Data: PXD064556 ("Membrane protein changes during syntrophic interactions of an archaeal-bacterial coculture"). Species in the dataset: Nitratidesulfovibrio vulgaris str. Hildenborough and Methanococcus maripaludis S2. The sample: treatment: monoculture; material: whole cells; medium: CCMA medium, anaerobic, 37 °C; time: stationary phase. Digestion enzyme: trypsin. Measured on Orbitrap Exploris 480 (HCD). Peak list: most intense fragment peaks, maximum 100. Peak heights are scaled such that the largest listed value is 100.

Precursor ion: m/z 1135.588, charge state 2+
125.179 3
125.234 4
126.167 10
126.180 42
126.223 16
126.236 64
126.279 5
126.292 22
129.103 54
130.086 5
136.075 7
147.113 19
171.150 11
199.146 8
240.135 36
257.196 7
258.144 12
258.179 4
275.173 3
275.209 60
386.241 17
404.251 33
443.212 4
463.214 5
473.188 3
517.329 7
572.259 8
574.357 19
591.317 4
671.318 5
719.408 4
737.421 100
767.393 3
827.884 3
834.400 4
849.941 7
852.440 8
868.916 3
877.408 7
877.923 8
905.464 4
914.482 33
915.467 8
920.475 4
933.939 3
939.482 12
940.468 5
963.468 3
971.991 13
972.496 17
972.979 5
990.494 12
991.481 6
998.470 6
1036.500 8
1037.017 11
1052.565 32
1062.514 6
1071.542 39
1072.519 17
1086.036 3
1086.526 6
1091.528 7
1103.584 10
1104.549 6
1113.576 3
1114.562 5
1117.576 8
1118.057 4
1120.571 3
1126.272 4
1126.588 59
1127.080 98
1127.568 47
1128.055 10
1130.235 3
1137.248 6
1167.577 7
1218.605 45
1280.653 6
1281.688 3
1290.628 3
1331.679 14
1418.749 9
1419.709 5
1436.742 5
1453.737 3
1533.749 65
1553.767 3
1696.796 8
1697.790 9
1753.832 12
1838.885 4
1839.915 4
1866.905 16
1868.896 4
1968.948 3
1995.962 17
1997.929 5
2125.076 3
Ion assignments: y1 +K 147.11, y2 +K 275.21, y3 +E 404.25, y4 +I 517.33, y5 +G 574.36, y6 +Y 737.42, y7 +D 852.44, y8 +S 939.48, y9 +L 1052.57, y10 +D 1167.58, y11 +L 1280.65, y14++ +VYR 849.94, y15++ +E 914.48, y16++ +D 971.99, y17++ +E 1036.50, y18++ +V 1086.04, b2 +VV 199.15, b4 +ED 443.21, b5 +E 572.26, b6 +V 671.32, b7 +Y 834.40, b8 +R 990.49, b9 +L 1103.58, b10 +D 1218.61, b11 +L 1331.68, b13 +SD 1533.75, b14 +Y 1696.80, b15 +G 1753.83, b15++ 877.41, b16 +I 1866.91, b17 +E 1995.96, b17++ 998.47, b18++ +K 1062.51, y1-H2O 129.10, y1-NH3 130.09, y2-H2O 257.20, y2-NH3 258.18, y3-H2O 386.24, y6-H2O 719.41, y12-H2O 1418.75, y15-H2O++ 905.46, y16-NH3++ 963.47, b8-H2O 972.50, b9-NH3 1086.53, b15-NH3++ 868.92, a2 171.15, prec-H2O++ 1126.59, prec-NH3++ 1127.08, int. EK-H2O 240.14, int. EK 258.14, int. VEDE 473.19, immonium Y 136.08, b14 13C 1697.79
Peptide: VVEDEVYRLDLSDYGIEKK (prob. 99%)
Elemental formula: C101H160N24O35
Monoisotopic mass: 2269.1478 Da
Species: Methanococcus maripaludis
Measured neutral mass: 2269.161 Da
Order not fixed by the main ion series: none